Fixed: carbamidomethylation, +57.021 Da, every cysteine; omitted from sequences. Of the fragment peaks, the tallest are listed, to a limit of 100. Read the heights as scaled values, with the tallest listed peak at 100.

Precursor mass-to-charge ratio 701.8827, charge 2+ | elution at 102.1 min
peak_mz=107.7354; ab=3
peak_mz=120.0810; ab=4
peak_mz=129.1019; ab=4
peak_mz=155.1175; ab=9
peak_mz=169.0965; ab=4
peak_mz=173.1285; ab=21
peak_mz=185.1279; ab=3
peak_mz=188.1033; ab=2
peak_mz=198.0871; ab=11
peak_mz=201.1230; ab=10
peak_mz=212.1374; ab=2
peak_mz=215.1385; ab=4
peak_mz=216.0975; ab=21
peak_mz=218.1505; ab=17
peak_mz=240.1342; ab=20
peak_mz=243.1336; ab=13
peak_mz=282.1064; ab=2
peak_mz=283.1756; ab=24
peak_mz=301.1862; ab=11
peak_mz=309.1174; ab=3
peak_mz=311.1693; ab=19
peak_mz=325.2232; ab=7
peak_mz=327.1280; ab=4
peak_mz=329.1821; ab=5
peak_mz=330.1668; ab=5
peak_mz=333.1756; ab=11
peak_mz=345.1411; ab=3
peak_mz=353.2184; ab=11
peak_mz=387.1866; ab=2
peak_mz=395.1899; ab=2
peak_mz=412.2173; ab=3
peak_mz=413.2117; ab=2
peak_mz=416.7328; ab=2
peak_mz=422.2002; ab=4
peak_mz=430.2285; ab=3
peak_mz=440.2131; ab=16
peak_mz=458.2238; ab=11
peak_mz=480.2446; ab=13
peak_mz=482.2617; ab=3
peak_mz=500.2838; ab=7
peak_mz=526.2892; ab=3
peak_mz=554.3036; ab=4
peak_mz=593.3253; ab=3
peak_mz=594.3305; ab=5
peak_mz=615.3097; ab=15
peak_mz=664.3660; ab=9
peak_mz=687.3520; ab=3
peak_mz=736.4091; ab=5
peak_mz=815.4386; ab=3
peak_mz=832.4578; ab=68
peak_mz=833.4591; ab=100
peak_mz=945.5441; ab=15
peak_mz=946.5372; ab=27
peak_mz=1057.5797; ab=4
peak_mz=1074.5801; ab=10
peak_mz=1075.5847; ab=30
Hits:
- AGSIELPAALFDAK (99%)
Modified residues: none
Calculated monoisotopic mass: 1401.7504 Da
Precursor mass error: +0.3 ppm
Explained intensity: 57%
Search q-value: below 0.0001
Protein match: Large ribosomal subunit protein uL4 (rplD, A0A4Y4B138)
Order taken from the database: A1-S3, P7-A8, A13-K14
Explained peaks: 832.4578 = y8, 216.0975 = b3, 240.1342 = internal-PAA, 311.1693 = b4-18, 218.1505 = y2, 440.2131 = b5-18, 615.3097 = internal-PAALFD, 945.5441 = y9, 243.1336 = internal-IE, 480.2446 = y4, 333.1756 = y3, 353.2184 = internal-LPAA, 301.1862 = a4, 458.2238 = b5, 198.0871 = b3-18, 201.1230 = y2-17, 1074.5801 = y10, 664.3660 = y6, 500.2838 = internal-PAALF, 329.1821 = b4, 330.1668 = internal-SIE, 594.3305 = y11^2, 129.1019 = y1-18, 215.1385 = internal-IE-28, 120.0810 = immonium F, 169.0965 = internal-PA, 593.3253 = y5, 185.1279 = internal-AL, 430.2285 = a5, 815.4386 = y8-17, 416.7328 = y8^2, 387.1866 = internal-GSIE, 188.1033 = a3

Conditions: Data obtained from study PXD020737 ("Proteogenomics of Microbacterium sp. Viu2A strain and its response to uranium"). The sample was obtained from Microbacterium sp. Sample details: strain: Viu2A. The digest was prepared with trypsin. Spectrometer: Q Exactive HF.